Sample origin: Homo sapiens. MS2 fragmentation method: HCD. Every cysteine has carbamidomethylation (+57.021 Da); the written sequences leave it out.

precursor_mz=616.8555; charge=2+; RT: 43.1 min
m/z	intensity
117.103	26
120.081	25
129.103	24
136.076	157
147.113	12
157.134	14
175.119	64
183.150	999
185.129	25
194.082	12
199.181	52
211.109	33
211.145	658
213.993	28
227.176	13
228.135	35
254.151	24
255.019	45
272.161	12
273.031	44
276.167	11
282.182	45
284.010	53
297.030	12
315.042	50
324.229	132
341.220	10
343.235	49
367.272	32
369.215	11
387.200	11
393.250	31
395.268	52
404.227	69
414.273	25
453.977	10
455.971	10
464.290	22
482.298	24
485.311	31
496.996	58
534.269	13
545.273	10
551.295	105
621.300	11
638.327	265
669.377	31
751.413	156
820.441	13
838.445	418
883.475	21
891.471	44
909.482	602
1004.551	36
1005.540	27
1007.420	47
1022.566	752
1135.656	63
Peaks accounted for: [(175.119, "y1 +R"), (276.167, "y2 +T"), (404.227, "y4 +GA"), (551.295, "y5 +F"), (638.327, "y6 +S"), (751.413, "y7 +L"), (838.445, "y8 +S"), (909.482, "y9 +A"), (1022.566, "y10 +I"), (1135.656, "y11 +I"), (211.145, "b2 +PI"), (324.229, "b3 +I"), (395.268, "b4 +A"), (482.298, "b5 +S"), (387.200, "y4-NH3"), (534.269, "y5-NH3"), (621.300, "y6-NH3"), (820.441, "y8-H2O"), (891.471, "y9-H2O"), (1004.551, "y10-H2O"), (1005.540, "y10-NH3"), (464.290, "b5-H2O"), (183.150, "a2"), (367.272, "a4"), (157.134, "IA-CO internal"), (185.129, "IA internal"), (199.181, "II-CO internal"), (227.176, "II internal"), (254.151, "IAS-H2O internal"), (272.161, "IAS internal"), (120.081, "imm F")]
ID: PIIASLSFGATR (very strong)
Elemental formula: C56H93N15O16 | Monoisotopic mass: 1231.6925 Da | Error: +3.2 ppm | Backbone bonds with an ion: 10 of 11 | From protein: Alpha-ketoglutarate-dependent dioxygenase alkB homolog 3 (ALKBH3, Q96Q83) | Location: 202-213 | Observed mass: 1231.696 Da | Order not shown by the fragments: G9-A10